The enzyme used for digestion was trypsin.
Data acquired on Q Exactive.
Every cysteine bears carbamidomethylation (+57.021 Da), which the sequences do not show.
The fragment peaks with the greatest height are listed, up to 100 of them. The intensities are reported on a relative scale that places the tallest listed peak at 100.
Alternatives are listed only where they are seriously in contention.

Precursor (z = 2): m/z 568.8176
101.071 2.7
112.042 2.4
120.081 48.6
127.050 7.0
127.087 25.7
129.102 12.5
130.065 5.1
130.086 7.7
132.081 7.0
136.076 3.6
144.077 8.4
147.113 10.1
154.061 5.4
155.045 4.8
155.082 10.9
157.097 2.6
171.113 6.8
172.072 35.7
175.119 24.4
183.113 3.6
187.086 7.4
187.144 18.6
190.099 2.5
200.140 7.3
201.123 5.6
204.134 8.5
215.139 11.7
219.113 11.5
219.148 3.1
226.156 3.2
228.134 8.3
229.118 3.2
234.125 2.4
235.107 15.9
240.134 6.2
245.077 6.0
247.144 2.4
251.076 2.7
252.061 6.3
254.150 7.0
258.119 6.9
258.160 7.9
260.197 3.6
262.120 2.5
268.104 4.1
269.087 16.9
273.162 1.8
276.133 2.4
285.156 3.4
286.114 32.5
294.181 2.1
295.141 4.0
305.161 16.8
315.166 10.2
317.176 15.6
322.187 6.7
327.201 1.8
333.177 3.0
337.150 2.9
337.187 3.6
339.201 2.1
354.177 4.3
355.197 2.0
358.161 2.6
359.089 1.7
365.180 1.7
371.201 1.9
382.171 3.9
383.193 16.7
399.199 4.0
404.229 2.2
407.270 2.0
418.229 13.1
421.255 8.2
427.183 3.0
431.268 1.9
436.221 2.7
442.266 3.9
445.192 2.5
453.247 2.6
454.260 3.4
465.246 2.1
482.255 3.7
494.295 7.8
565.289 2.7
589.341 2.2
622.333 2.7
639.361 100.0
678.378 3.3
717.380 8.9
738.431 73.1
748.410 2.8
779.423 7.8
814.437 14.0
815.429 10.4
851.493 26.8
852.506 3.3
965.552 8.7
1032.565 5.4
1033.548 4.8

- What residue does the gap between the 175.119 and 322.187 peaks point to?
  Difference 147.068, in line with phenylalanine (F) (residue mass 147.068).

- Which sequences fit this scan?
  NGNLVAFVFR (99%)

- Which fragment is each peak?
  * 120.081 = imm. F
* 144.077 = a2
* 154.061 = b2-H2O
* 155.045 = b2-NH3
* 171.113 = internal VA
* 172.072 = b2
* 175.119 = y1
* 200.140 = internal NL-CO
* 219.113 = internal AF
* 219.148 = internal FV-CO
* 228.134 = internal NL
* 247.144 = internal FV
* 258.119 = a3
* 268.104 = b3-H2O
* 269.087 = b3-NH3
* 285.156 = internal GNL
* 286.114 = b3
* 305.161 = y2-NH3
* 322.187 = y2
* 327.201 = internal NLV
* 371.201 = a4
* 382.171 = b4-NH3
* 399.199 = b4
* 404.229 = y3-NH3
* 421.255 = y3
* 431.268 = internal LVAF
* 465.246 = internal AFVF
* 622.333 = y5-NH3
* 639.361 = y5
* 738.431 = y6
* 965.552 = y8

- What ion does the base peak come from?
  Identity of m/z 639.361: y5 - the last 5 residues (AFVFR), charge 1+.

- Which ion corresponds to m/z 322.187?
  For m/z 322.187, the assignment is y2: the last 2 residues (FR), charge 1+.

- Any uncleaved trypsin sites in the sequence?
  Zero missed sites.